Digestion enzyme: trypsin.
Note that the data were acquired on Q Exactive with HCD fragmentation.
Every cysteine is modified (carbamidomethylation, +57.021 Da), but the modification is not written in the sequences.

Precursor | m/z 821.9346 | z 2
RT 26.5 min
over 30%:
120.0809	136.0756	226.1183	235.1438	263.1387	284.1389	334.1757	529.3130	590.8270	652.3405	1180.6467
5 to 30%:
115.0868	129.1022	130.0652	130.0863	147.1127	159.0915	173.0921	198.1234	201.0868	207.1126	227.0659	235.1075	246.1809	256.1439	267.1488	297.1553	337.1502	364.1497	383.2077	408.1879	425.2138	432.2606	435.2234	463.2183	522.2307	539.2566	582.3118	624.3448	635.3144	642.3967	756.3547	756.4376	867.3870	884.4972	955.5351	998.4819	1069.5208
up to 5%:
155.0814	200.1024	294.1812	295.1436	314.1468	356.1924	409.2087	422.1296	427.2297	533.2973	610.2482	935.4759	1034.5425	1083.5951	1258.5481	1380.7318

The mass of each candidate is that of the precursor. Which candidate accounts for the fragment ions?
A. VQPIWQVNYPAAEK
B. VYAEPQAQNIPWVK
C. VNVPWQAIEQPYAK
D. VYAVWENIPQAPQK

B (VYAEPQAQNIPWVK). Matched fragment ions of the b and y series: 2 for A, 15 for B, 1 for C and 4 for D.

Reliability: very high
Peak labels:
129.1022 y1-H2O
130.0863 y1-NH3
136.0756 imm. Y
147.1127 y1
159.0915 imm. W
173.0921 AE-CO internal
198.1234 PQ-CO internal
200.1024 QA internal
201.0868 AE internal
207.1126 YA-CO internal
226.1183 PQ internal
235.1075 YA internal
235.1438 a2
246.1809 y2
256.1439 PW-CO internal
263.1387 b2
284.1389 PW internal
297.1553 PQA internal
314.1468 AQN internal
334.1757 b3
356.1924 QNI internal
364.1497 YAE internal
383.2077 PWV internal
425.2138 PQAQ internal
427.2297 AQNI internal
432.2606 y3
435.2234 a4
463.2183 b4
529.3130 y4
539.2566 PQAQN internal
582.3118 y10-NH3++
590.8270 y10++
642.3967 y5
652.3405 PQAQNI internal
756.4376 y6
884.4972 y7
955.5351 y8
1083.5951 y9
1180.6467 y10
1380.7318 y12
Another precursor seems to contribute: EDGSSVALEPSYFDK, charge 2, m/z 822.38; its peaks: y3 409.2087, y6 756.3547, y8 998.4819, y9 1069.5208